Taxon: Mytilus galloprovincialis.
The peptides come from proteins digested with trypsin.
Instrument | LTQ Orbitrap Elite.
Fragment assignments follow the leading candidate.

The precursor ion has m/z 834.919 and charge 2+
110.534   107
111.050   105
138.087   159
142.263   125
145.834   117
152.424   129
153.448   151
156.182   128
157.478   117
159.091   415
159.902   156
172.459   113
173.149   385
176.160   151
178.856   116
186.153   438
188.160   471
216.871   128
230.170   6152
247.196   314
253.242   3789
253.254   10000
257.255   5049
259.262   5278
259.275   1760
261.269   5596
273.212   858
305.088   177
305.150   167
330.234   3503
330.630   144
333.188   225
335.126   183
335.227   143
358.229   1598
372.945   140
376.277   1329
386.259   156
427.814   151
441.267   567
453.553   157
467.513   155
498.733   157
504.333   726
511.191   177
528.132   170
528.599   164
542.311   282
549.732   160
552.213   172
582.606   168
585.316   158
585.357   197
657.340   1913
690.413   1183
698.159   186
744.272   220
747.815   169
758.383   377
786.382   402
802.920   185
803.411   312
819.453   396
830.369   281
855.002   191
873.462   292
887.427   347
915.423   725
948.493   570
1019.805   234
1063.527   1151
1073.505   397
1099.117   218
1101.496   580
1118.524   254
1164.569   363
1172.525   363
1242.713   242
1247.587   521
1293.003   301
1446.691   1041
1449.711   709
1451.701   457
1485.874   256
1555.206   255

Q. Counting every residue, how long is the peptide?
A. Number of residues: 9.

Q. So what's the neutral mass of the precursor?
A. Result 1667.823 Da; calc: (m/z − 1.00728) × 2.

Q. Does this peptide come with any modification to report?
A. Yes, this peptide carries a TMT 6/10/11-plex tag on the N-terminus, oxidation on M2 and a TMT 6/10/11-plex tag on K9.

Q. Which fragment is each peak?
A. 376.28 y1 +K[+229.1629] | 504.33 y2 +Q | 690.41 y3 +W | 819.45 y4 +E | 948.49 y5 +E | 1063.53 y6 +D | 1164.57 y7 +T | 358.23 b1 +[+229.1629]-Q | 441.27 b2-CH4SO | 542.31 b3-CH4SO | 657.34 b4-CH4SO | 786.38 b5-CH4SO | 915.42 b6-CH4SO | 330.23 a1 | 802.92 parent-CH4SO(2+) | 159.09 immonium W | 230.17 tag ion

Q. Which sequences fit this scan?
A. [+229.1629]-QM[+15.9949]TDEEWQK[+229.1629], firm

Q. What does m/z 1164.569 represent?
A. m/z 1164.569: y7, the last 7 residues (TDEEWQK), charge 1+.